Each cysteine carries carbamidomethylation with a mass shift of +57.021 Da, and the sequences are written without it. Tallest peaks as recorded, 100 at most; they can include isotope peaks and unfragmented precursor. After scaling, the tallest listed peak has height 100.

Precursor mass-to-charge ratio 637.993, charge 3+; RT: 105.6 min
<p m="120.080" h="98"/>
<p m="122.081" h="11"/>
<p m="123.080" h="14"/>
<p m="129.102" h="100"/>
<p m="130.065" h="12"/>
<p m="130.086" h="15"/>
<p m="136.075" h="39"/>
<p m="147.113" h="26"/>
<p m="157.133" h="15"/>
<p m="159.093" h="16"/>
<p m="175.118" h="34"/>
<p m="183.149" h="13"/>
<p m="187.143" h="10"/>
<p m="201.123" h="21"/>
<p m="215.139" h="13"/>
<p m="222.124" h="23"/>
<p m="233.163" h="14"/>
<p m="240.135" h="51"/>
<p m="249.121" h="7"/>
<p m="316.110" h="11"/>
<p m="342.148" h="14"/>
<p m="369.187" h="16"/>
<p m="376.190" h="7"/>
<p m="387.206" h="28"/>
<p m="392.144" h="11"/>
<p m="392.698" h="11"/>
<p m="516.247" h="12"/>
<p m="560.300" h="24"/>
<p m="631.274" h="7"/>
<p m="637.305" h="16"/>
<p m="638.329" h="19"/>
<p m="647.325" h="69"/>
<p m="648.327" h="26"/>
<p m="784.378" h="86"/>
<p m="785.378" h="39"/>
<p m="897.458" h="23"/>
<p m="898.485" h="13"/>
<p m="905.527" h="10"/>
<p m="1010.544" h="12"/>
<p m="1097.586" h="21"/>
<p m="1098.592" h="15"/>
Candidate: (pyro)-QKFEDALSLIHSAWQR - 99%
Formula: C87H130N24O25
Theoretical neutral mass: 1910.9639 Da
Share of listed intensity explained: 63%
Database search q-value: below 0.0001
Measured neutral mass: 1910.957 Da
Order not shown by the fragments: Q1-K2, A6-L7, A13-Q15
Annotated peaks: 175.12 y(1) +R; 560.30 y(4) +AWQ; 647.33 y(5) +S; 784.38 y(6) +H; 392.70 y(6)++; 897.46 y(7) +I; 1010.54 y(8) +L; 1097.59 y(9) +S; 240.14 b(2) +(pyro)-QK; 387.21 b(3) +F; 516.25 b(4) +E; 631.27 b(5) +D; 222.12 b(2)-H2O; 369.19 b(3)-H2O; 201.12 int(LS); 392.14 int(FED); 120.08 imm F; 159.09 imm W; 648.33 y(5) isotope; 785.38 y(6) isotope; 1098.59 y(9) isotope

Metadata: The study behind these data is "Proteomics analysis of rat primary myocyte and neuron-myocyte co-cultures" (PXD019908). The sample under study is from Rattus norvegicus. Enzyme: trypsin. Tandem mass spectra were obtained on Q Exactive.